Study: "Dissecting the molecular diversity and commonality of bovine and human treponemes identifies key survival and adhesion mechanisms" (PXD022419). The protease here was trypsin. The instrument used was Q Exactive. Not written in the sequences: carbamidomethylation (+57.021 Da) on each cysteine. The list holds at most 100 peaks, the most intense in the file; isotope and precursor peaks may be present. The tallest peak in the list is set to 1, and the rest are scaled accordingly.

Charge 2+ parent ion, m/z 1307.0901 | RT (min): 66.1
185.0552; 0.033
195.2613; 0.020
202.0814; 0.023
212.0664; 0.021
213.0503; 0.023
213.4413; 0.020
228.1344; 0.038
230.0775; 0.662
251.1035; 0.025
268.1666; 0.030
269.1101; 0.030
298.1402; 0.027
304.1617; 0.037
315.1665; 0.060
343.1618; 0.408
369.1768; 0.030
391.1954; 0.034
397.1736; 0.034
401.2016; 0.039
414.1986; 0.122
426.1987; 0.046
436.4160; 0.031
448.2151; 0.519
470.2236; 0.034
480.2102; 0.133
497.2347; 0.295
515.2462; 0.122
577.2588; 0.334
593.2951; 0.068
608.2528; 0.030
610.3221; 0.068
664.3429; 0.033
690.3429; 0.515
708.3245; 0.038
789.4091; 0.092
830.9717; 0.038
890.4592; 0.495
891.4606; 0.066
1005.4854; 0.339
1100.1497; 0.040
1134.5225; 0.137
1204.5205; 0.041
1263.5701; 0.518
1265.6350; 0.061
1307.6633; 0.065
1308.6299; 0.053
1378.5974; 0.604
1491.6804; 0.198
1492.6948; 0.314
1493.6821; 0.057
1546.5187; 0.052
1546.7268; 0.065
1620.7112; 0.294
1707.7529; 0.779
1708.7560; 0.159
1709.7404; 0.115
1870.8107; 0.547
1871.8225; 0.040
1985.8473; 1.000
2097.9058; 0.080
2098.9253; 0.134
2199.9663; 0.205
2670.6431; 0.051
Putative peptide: DNIATIDYSELDEEDTVIEGSER
Confidence: 99%
Next best: -
Calculated monoisotopic mass: 2612.1613 Da
Cleavages seen: 20 of 22
Observed mass: 2612.166 Da
Order taken from the database: D1-N2, E22-R23
Fragment assignments: y2 (304.16) | y3 (391.20) | y4 (448.22) | y5 (577.26) | y6 (690.34) | y7 (789.41) | y8 (890.46) | y9 (1005.49) | y10 (1134.52) | y11 (1263.57) | y12 (1378.60) | y13 (1491.68) | y14 (1620.71) | y15 (1707.75) | y16 (1870.81) | y17 (1985.85) | y18 (2098.93) | y19 (2199.97) | b2 (230.08) | b3 (343.16) | b4 (414.20) | b5 (515.25) | b2-H2O (212.07) | b2-NH3 (213.05) | b4-NH3 (397.17) | b5-H2O (497.23) | b6-H2O (610.32) | a2 (202.08) | a3 (315.17) | int(NI) (228.13) | int(YS) (251.10) | int(ATID) (401.20) | y8 isotope (891.46) | y13 isotope (1492.69) | y15 isotope (1708.76) | y16 isotope (1871.82)